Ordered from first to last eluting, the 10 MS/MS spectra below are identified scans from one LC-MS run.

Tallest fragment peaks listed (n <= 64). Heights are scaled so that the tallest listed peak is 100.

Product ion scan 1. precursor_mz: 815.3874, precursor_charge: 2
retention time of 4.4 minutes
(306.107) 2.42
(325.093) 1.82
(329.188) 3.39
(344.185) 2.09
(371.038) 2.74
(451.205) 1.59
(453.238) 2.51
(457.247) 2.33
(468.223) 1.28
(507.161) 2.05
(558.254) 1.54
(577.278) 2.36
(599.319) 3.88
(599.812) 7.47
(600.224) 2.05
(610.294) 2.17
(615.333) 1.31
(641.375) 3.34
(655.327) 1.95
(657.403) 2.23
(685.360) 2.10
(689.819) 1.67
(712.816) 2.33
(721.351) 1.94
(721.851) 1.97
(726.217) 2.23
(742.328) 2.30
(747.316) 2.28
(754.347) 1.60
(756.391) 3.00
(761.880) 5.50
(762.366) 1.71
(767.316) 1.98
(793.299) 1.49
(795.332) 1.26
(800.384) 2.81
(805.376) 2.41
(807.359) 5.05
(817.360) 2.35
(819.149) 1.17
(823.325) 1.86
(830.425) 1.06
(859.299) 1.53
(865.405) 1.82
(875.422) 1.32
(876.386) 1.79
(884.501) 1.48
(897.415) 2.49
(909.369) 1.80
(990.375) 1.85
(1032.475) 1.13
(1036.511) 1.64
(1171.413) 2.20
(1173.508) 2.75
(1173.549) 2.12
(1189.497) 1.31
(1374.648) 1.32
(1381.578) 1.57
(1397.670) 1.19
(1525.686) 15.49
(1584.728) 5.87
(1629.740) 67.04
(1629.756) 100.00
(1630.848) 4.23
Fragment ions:
y3: 329.188
y4: 457.247
y11²⁺: 599.319
y6: 641.375
y12-NH3²⁺: 655.327
y13²⁺: 721.351
y13²⁺ isotope: 721.851
y7: 756.391
y8: 884.501
b11: 1173.508
y14-NH3: 1525.686
parent: 1629.756
Match: STDEPSEKDALQPGR
Reliability: highly likely, 90%
Alternatives: none close
Monoisotopic mass: 1628.7642 Da
Intensity explained: 44%

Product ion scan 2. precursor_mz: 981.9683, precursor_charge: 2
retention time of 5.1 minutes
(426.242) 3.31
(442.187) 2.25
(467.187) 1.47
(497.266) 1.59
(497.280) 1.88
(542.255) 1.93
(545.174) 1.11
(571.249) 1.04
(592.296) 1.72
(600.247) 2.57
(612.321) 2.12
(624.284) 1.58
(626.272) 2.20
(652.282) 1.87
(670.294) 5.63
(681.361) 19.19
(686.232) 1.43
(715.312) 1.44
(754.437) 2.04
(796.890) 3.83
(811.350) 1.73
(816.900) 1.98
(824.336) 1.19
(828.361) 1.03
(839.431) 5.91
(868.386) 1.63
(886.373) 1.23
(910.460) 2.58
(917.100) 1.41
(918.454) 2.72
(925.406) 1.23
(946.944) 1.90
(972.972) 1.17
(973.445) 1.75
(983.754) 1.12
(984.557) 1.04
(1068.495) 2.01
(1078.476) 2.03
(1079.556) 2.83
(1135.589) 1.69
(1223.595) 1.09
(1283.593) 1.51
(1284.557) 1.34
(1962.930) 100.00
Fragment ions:
y4: 426.242
b8-H2O: 467.187
y5: 497.280
b11-H2O: 652.282
b11: 670.294
y7: 681.361
y20²⁺: 796.890
y21-NH3²⁺: 816.900
b13: 828.361
y9: 839.431
y10: 910.460
parent-H2O²⁺: 972.972
parent-NH3²⁺: 973.445
y13: 1135.589
parent: 1962.930
Match: AGGGAGGGGGAASGPAAGTPSAPGPR
Reliability: highly likely, 90%
Alternatives: none close
Monoisotopic mass: 1961.9304 Da
Intensity explained: 76%

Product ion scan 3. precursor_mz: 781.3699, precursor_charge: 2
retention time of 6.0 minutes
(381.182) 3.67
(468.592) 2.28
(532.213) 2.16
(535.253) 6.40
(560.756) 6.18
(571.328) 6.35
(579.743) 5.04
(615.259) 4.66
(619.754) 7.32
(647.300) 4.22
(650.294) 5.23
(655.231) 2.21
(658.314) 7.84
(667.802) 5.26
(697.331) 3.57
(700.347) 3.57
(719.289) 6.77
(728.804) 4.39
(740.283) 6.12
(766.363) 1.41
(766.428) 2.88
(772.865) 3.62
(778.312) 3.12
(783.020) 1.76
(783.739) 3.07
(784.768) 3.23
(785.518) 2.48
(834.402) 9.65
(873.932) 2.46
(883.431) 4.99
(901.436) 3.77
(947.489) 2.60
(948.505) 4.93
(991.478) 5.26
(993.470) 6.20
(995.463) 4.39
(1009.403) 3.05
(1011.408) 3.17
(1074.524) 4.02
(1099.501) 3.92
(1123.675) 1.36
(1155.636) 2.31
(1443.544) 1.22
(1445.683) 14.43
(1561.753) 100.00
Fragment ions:
b5: 615.259
y10-H2O²⁺: 658.314
y5: 697.331
parent-NH3²⁺: 772.865
y6: 834.402
y7: 947.489
b8: 993.470
parent: 1561.753
Match: DLEQELHQHQER
Reliability: highly likely, 90%
Alternatives: none close
Monoisotopic mass: 1560.7281 Da
Intensity explained: 47%

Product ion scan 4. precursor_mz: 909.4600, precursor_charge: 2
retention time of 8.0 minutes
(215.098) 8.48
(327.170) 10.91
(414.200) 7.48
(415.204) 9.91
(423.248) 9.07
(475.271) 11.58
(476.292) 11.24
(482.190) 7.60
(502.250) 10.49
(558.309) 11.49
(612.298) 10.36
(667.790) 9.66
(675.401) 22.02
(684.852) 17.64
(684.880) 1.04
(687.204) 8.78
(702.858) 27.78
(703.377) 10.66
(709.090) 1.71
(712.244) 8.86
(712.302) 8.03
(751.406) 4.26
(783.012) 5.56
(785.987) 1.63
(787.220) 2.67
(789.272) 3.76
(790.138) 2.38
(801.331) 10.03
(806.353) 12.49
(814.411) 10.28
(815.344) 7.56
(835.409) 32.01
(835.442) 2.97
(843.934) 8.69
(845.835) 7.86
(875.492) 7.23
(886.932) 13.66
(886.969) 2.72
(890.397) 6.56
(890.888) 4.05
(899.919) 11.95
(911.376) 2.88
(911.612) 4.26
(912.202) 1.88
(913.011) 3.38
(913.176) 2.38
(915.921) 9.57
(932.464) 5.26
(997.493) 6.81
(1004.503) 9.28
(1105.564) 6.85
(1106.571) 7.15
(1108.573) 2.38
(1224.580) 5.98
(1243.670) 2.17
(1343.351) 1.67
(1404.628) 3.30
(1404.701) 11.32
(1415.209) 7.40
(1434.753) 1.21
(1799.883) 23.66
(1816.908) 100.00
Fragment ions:
b4: 414.200
b6: 612.298
y6: 675.401
y13²⁺: 702.858
y8: 875.492
y10: 1105.564
y10 isotope: 1106.571
b12-H2O: 1224.580
y13: 1404.701
Match: DIGQPTTTEAEVTTVQK
Reliability: highly likely, 90%
Alternatives: none close
Monoisotopic mass: 1816.9054 Da
Intensity explained: 18%

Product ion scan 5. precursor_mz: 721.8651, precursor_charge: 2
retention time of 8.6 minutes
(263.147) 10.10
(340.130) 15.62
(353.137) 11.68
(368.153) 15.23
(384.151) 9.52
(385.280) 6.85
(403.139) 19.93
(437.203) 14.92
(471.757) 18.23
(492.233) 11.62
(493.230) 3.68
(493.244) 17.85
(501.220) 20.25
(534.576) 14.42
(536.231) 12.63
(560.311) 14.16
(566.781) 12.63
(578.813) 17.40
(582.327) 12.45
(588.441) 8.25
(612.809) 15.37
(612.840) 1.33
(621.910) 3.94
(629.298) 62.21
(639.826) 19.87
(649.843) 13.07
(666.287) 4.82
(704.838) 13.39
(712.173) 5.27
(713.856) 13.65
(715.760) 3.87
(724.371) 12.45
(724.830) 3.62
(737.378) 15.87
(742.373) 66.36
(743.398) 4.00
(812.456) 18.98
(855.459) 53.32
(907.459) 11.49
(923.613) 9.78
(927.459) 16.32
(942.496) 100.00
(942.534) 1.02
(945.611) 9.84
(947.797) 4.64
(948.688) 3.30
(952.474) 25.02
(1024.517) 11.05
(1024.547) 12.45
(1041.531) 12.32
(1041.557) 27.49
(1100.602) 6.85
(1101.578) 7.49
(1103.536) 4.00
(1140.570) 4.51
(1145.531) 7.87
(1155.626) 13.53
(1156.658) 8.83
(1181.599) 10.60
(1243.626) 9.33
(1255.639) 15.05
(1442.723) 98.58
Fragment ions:
int(HET): 368.153
b4-H2O: 384.151
y8²⁺: 471.757
y4: 492.233
b5: 501.220
y11-H2O²⁺: 612.809
y5: 629.298
y6-H2O: 724.371
y6: 742.373
y7: 855.459
y8: 942.496
y9-NH3: 1024.547
y9: 1041.557
y10: 1155.626
b11: 1181.599
parent: 1442.723
Match: [Acetyl]-SASNVSLLHETSR
Reliability: almost certain, 99%
Alternatives: none close
Monoisotopic mass: 1441.7161 Da
Intensity explained: 53%

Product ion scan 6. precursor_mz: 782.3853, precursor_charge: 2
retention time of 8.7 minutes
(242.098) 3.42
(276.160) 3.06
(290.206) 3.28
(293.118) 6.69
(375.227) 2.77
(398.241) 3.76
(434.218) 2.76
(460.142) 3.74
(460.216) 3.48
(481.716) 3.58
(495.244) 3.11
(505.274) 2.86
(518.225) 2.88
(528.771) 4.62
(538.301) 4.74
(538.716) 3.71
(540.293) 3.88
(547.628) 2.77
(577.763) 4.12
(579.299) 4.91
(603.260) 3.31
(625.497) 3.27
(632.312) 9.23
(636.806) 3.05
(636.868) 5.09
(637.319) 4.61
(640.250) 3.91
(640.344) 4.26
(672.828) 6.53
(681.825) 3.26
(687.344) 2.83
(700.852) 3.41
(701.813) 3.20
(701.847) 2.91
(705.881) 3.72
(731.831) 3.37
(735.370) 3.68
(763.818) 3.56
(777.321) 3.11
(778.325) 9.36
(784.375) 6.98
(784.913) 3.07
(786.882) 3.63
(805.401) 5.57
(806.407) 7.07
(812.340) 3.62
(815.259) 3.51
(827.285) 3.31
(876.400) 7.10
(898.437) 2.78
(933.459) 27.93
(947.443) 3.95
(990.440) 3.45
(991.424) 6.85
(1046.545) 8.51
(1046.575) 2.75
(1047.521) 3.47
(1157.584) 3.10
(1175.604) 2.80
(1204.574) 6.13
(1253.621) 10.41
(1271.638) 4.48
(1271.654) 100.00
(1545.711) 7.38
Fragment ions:
b4: 518.225
y12²⁺: 700.852
y7: 805.401
y8: 933.459
y9: 1046.545
y10-NH3: 1157.584
y11: 1271.654
Match: YEPQIQATESEIR
Reliability: highly likely, 90%
Alternatives: none close
Monoisotopic mass: 1562.7577 Da
Intensity explained: 38%

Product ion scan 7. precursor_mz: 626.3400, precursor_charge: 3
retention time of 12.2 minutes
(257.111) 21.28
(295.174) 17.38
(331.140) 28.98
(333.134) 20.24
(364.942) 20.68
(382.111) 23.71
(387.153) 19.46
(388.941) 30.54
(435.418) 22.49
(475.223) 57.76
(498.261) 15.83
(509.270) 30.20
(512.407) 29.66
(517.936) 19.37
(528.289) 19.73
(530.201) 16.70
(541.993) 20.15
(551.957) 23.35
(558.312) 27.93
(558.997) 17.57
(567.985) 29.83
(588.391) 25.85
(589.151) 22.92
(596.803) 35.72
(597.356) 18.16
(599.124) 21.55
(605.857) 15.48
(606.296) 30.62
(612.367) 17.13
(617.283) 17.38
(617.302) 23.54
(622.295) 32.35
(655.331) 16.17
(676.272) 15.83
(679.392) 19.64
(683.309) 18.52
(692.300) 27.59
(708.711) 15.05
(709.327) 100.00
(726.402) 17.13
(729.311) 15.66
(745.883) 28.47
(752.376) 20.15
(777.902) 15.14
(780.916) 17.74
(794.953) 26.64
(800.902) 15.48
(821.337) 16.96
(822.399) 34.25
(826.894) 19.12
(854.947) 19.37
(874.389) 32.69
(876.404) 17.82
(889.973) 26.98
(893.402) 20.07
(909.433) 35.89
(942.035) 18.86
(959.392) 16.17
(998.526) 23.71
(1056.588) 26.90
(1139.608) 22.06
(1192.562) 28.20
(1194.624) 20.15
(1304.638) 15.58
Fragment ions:
b3: 331.140
y4: 475.223
b10²⁺: 528.289
y11²⁺: 596.803
y5: 622.295
y6-NH3: 692.300
y6: 709.327
y7: 822.399
y8: 909.433
Match: VAC[Carbamidomethyl]LIKPSVSISFNGER
Reliability: highly likely, 90%
Alternatives: none close
Monoisotopic mass: 1875.9877 Da
Intensity explained: 24%

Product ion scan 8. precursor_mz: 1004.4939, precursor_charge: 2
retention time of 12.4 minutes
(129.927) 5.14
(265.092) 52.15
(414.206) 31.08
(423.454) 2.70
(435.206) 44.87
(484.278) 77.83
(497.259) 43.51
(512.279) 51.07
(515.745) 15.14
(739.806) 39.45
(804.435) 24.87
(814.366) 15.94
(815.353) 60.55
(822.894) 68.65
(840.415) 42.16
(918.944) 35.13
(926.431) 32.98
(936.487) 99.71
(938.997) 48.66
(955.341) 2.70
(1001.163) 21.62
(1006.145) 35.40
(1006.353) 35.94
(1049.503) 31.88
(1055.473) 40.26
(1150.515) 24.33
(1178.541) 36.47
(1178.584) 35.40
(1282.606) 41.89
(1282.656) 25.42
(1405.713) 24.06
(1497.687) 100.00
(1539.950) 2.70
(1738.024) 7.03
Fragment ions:
y3: 435.206
b5: 512.279
b8: 840.415
y15²⁺: 918.944
y7: 926.431
b9-NH3: 936.487
y8: 1055.473
b11-NH3: 1178.584
y10: 1282.606
Match: NGQLVVDNLEINTYQC[Carbamidomethyl]K
Reliability: highly likely, 90%
Alternatives: none close
Monoisotopic mass: 2006.9731 Da
Intensity explained: 34%

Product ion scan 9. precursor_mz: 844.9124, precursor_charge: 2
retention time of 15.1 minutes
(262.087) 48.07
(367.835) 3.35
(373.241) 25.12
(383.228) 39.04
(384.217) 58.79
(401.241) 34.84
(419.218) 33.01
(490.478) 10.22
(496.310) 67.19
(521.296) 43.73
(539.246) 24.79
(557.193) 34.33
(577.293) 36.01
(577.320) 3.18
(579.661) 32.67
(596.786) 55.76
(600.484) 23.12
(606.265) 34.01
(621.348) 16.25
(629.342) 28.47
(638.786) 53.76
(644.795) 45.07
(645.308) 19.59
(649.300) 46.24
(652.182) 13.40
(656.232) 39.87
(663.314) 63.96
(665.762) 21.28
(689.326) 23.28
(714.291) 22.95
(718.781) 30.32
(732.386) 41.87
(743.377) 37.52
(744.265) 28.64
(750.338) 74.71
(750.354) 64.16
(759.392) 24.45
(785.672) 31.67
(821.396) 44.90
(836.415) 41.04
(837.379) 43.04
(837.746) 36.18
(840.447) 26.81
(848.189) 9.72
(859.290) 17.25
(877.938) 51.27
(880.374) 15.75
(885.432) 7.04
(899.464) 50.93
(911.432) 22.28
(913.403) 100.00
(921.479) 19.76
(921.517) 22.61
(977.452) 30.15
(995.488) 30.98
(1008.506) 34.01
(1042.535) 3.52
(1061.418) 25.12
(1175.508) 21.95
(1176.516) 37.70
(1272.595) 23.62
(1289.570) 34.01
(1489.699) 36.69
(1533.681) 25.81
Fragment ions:
a4: 373.241
b4-H2O: 383.228
b4: 401.241
b5-H2O: 496.310
int(IDFY): 539.246
b6: 629.342
y11²⁺: 644.795
y6-H2O: 645.308
y6: 663.314
y7: 750.338
parent-NH3²⁺: 836.415
y8: 913.403
b8-H2O: 921.479
b9-H2O: 1008.506
y10: 1175.508
Match: SISLIDFYSGEC[Carbamidomethyl]VAK
Reliability: highly likely, 90%
Alternatives: none close
Monoisotopic mass: 1687.8127 Da
Intensity explained: 30%

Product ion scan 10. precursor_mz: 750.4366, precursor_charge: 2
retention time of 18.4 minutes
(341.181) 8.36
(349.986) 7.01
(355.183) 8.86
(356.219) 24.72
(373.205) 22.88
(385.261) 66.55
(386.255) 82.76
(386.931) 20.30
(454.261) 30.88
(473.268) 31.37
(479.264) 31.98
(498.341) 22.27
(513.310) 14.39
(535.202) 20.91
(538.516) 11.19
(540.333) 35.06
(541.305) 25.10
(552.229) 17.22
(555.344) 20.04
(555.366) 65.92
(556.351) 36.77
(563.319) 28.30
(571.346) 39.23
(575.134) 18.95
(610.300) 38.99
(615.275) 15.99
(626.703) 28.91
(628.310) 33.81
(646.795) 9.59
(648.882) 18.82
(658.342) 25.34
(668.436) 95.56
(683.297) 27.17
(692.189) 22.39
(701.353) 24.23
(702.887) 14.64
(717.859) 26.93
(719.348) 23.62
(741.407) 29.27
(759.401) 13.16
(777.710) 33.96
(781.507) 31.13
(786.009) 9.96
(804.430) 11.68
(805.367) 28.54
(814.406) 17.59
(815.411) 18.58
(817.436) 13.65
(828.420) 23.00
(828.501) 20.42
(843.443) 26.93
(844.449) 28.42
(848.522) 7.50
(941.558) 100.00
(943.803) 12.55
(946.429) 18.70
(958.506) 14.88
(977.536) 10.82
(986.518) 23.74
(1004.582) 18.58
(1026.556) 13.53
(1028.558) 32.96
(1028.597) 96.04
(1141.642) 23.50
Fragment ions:
b4-H2O: 341.181
y3: 385.261
b5-H2O: 454.261
y4: 498.341
b6-H2O: 541.305
y5: 555.366
y10²⁺: 571.346
y12-NH3²⁺: 648.882
y6: 668.436
b7: 719.348
b8-H2O: 814.406
y8: 941.558
y9: 1028.597
Match: VSTALSC[Carbamidomethyl]LLGLPLR
Reliability: almost certain, 99%
Alternatives: none close
Monoisotopic mass: 1498.8541 Da
Intensity explained: 34%

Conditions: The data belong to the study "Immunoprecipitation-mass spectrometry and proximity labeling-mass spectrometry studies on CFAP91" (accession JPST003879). Organism of origin: Mus musculus. The study asks which proteins interact with or lie close to the radial spoke 3 protein CFAP91 in mouse testis and sperm. Testis lysates from wild-type mice and from Cfap91 knockout mice rescued with a CFAP91-BioID2-3xFLAG transgene were immunoprecipitated with anti-FLAG. Sperm from the same genotypes were biotin-labelled and streptavidin pull-downs were analysed by LC-MS/MS. Peptides were produced with trypsin as the protease.